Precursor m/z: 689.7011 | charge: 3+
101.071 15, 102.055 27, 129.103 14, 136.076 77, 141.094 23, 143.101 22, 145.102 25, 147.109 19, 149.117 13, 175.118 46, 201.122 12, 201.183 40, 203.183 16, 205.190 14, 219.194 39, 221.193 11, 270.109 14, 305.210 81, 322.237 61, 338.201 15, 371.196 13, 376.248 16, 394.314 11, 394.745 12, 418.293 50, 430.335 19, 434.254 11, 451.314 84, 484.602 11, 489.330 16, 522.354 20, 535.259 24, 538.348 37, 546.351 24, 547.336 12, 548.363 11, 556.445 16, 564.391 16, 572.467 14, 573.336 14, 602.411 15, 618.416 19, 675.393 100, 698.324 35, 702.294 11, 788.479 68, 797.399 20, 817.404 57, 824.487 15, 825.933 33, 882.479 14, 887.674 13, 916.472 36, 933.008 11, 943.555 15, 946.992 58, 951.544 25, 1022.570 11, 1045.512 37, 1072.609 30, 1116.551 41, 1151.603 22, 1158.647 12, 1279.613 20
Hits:
* (itraq8)-LQELYAEVEDRIEGV	0.99
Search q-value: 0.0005
From protein: magnesium chelatase (CHLH, B5Y3F4)
Taxon: Phaeodactylum tricornutum
Annotated peaks:
675.39 b3
305.21 tag ion
136.08 Imm-Y
788.48 b4
946.99 b13++
817.40 y7
418.29 b1
1116.55 y10
1045.51 y9
916.47 y8
825.93 b11++
102.06 Imm-E
951.54 b5
546.35 b2
1151.60 b7
1279.61 y11
101.07 Imm-Q
573.34 y5
882.48 b12++
1022.57 b6

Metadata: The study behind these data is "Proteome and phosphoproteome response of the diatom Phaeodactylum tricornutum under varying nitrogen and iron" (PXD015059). This one is from Phaeodactylum tricornutum. The protease here was trypsin. MS instrument: LTQ Orbitrap Velos.